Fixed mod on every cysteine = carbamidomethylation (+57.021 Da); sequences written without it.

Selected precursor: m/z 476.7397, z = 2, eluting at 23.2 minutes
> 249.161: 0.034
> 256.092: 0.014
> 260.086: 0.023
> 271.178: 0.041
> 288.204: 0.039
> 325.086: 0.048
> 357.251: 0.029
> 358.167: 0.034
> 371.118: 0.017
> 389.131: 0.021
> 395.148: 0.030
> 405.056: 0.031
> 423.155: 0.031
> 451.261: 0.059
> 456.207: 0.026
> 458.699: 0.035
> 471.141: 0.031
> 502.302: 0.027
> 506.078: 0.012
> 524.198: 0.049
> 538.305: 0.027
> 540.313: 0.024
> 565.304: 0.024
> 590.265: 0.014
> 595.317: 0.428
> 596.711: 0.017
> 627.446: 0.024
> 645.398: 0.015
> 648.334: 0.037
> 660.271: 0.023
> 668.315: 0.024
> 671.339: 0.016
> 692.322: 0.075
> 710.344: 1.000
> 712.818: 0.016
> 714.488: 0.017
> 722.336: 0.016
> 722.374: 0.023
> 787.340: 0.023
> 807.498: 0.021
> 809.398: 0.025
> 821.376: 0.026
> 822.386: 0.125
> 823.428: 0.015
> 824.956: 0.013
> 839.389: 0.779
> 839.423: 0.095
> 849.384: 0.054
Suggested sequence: IEDGSYLR (high, 99%)
Mods: none | Formula: C41H65N11O15 | Cleavages seen: 6 of 7 | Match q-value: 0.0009 | Observed mass: 951.465 Da | Termini: one end was not made by the enzyme | Order not shown by the fragments: L7-R8
Peaks accounted for: 260.09 (internal-DGS), 271.18 (y2-NH3), 288.20 (y2), 358.17 (b3), 389.13 (internal-EDGS), 451.26 (y3), 538.31 (y4), 595.32 (y5), 710.34 (y6), 821.38 (y7-H2O), 839.39 (y7)

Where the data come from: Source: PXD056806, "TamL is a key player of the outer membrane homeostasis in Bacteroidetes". Material from Flavobacterium johnsoniae was analysed. Sample conditions: medium: CYE medium. The protease used was trypsin. Acquisition was done on timsTOF Pro.